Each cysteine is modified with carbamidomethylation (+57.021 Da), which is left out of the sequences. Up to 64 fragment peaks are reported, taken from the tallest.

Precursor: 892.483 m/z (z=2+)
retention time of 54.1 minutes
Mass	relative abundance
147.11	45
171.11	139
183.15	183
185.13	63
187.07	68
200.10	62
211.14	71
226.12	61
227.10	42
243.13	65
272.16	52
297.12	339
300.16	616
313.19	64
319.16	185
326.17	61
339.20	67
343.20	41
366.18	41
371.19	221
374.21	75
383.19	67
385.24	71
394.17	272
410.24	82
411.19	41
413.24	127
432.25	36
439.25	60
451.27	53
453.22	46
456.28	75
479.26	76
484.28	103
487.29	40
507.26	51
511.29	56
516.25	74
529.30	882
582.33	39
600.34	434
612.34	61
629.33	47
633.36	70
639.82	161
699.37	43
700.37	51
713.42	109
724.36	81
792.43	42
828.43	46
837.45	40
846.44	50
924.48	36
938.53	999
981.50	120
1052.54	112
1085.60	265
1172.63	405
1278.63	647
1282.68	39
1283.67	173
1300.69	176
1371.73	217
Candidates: {"LGELAQSFPQIAPIGDK": 0.99}
Chemical formula: C81H130N20O25
Theoretical neutral mass: 1782.9516 Da
Matched intensity: 71%
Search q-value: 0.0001
Neutral mass: 1782.951 Da
Residues whose order the peaks leave open: L1-G2, P9-Q10, G15-D16
Peak annotations:
- y1, 147.11
- b2, 171.11
- int. PI-28, 183.15
- int. LA, 185.13
- int. GE, 187.07
- int. AQ, 200.10
- int. PI, 211.14
- int. PQ, 226.12
- int. EL, 243.13
- a3, 272.16
- b3, 300.16
- int. LAQ, 313.19
- y3, 319.16
- int. PQI, 339.20
- int. GELA, 371.19
- int. PIGD, 383.19
- a4, 385.24
- int. PQIA, 410.24
- b4, 413.24
- y4, 432.25
- a5, 456.28
- b5, 484.28
- y5-18, 511.29
- y5, 529.30
- y6-18, 582.33
- y6, 600.34
- b6, 612.34
- b7, 699.37
- y7, 713.42
- b8-18, 828.43
- b8, 846.44
- y9, 938.53
- y10, 1085.60
- y11, 1172.63
- y12-18, 1282.68
- y12-17, 1283.67
- y12, 1300.69
- y13, 1371.73

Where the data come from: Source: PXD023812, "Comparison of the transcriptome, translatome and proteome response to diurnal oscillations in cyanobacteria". The sample was sourced from Synechocystis sp. PCC 6803 substr. GT-I. Recorded for this sample: strain: PCC 6803 substrain GT-I; material: cells; medium: BG-11; setting: turbidostat photobioreactor, artificial day-night light regime, 7% CO2. Digestion enzyme: trypsin. Instrument: Q Exactive HF (fragmentation by HCD).